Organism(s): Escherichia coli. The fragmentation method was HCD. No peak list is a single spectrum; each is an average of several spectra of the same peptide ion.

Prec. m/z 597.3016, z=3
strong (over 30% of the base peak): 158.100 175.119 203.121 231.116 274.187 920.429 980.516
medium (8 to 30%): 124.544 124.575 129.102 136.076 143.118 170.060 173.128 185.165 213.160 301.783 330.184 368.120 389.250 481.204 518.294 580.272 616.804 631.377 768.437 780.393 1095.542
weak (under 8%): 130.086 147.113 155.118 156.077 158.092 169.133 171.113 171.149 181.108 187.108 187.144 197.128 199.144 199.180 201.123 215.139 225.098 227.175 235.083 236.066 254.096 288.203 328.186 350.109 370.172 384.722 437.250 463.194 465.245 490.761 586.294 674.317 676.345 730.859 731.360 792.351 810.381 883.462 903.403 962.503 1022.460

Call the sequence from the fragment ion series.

Given a precursor m/z of 597.3016 and a charge of 3+, the neutral mass equals 1788.883 Da.

y series from the C-terminal end, starting value H2O + H+ (19.018):
y1 175.119: +156.101 = R
y2 288.203: +113.084 = L/I
y3 389.250: +101.047 = T
y4 518.294: +129.044 = E
y5 631.377: +113.083 = L/I
y6 768.437: +137.060 = H
y7 883.462: +115.025 = D
y8 980.516: +97.054 = P
y9 1095.542: +115.026 = D
From the final y ion to the full peptide (MH+): 694.35 = a stretch of undetermined residues

b ladder from the N-terminus, baseline proton = 1.007:
b2 231.116: +230.109 = a gap that fits E + T, or M + V (order open)
b3 330.184: +99.068 = V
b(n) 810.381: +480.197 = a stretch of undetermined residues
b(n) 1022.460: +212.079 = a gap that fits D + P (order open)

Across the two ladders, b 330.184 to the complement of y 1095.542: 365.17 = a stretch of undetermined residues

Putting the steps together: <230.109>V<365.17>DPDHLETLR. This is not a full sequence. Any L could be I.

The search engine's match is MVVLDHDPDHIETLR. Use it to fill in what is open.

Gap 230.109 -> MV (230.109)
Gap 365.17 -> LDH (365.170)
Total: 1788.883 Da calculated, 1788.883 Da from the precursor.

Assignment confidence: 0.99
What each peak is:
| m/z | ion |
|---|---|
| 158.092 | y1-NH3 |
| 171.149 | int. VV-CO |
| 175.119 | y1 |
| 185.165 | int. VL-CO |
| 187.144 | int. TL-CO |
| 197.128 | int. TL-H2O |
| 199.144 | int. VV |
| 203.121 | a2 |
| 213.160 | int. VL |
| 215.139 | int. TL |
| 231.116 | b2 |
| 288.203 | y2 |
| 328.186 | int. VLD |
| 330.184 | b3 |
| 368.120 | int. DHD |
| 384.722 | y6^2 |
| 389.250 | y3 |
| 465.245 | int. VLDH |
| 481.204 | int. LDHD |
| 490.761 | y8^2 |
| 518.294 | y4 |
| 616.804 | y10^2 |
| 631.377 | y5 |
| 674.317 | y11^2 |
| 730.859 | y12^2 |
| 731.360 | y12^2 M+1 |
| 768.437 | y6 |
| 780.393 | y13^2 |
| 810.381 | b7 |
| 883.462 | y7 |
| 962.503 | y8-H2O |
| 980.516 | y8 |
| 1022.460 | b9 |
| 1095.542 | y9 |